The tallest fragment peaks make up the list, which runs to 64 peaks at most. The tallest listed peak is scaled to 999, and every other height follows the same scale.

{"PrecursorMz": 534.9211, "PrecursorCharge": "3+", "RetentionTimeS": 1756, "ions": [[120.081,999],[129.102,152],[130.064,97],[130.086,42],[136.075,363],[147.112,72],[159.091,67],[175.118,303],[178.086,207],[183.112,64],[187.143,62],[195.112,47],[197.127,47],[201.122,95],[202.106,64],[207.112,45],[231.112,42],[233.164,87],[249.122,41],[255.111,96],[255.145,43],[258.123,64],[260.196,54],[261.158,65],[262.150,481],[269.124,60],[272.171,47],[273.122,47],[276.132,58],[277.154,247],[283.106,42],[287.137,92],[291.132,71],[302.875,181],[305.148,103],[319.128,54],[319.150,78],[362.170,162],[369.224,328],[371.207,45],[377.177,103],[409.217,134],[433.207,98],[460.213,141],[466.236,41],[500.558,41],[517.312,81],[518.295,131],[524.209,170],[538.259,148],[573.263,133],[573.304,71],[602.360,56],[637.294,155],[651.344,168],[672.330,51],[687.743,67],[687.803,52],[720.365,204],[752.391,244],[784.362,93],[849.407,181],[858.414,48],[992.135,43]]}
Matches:
#1 (ac)-YVGAGTVEFIM(ox)DSR	85%
Molecular formula: C70H107N17O24S
Precursor error: +1.2 ppm
Explained intensity: 59%
Bond coverage: 9 of 13
From protein: Methylcrotonoyl-CoA carboxylase subunit alpha, mitochondrial (Mccc1, Q99MR8)
Residues: 311-324
Organism: Mus musculus
Precursor neutral mass: 1601.741 Da
Residues the ladder does not order: Y1-V2, G5-E8
Marked peaks: 120.081 Imm-F; 136.075 Imm-Y; 175.118 y1+; 178.086 a1+; 183.112 internal TV-H2O; 201.122 internal TV; 233.164 internal FI-CO; 261.158 internal FI; 262.150 y2+; 277.154 a2+; 287.137 b2-H2O+; 305.148 b2+; 319.150 y5++; 362.170 b3+; 377.177 y3+; 433.207 b4+; 460.213 y4-CH4SO+; 524.209 y4+; 573.263 b6-H2O+; 637.294 y5+; 672.330 b7-H2O+; 720.365 y6-CH4SO+; 784.362 y6+; 849.407 y7-CH4SO+

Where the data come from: Organism of origin: Mus musculus. Proteolysis was carried out with trypsin. Fragment spectra were generated by HCD and measured on Q Exactive.